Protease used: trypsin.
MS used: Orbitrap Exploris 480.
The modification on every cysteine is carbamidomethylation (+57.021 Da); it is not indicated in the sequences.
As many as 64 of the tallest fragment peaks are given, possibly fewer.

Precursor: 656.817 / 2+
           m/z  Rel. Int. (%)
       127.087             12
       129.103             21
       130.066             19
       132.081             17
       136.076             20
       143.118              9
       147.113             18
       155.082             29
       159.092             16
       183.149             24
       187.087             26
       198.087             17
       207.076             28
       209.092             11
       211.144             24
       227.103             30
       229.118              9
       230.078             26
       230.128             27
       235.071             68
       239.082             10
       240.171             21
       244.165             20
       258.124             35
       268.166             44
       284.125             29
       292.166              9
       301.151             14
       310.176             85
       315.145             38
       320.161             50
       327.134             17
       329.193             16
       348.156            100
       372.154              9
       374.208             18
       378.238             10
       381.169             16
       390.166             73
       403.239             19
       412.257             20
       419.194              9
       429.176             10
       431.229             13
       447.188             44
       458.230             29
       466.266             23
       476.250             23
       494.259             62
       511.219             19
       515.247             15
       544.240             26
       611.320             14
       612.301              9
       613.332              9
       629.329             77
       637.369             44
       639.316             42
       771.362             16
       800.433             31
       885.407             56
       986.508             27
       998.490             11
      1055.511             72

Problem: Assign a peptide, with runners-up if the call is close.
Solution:
- AWGINDPTEGPR (prob. 99%)

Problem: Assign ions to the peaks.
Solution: 159.09 -> imm(W), 230.13 -> a2, 258.12 -> b2, 284.13 -> internal-EGP, 315.15 -> b3, 320.16 -> y6-NH3++, 329.19 -> y3, 639.32 -> y6-NH3, 771.36 -> y7, 885.41 -> y8, 998.49 -> y9, 1055.51 -> y10

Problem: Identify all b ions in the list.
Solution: b2 and b3.

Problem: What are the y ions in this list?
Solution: y3, y7, y8, y9 and y10.

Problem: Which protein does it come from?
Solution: Extracellular metalloproteinase NpI (NpI, Q2U1G7, Aspergillus oryzae), residues 252 to 263.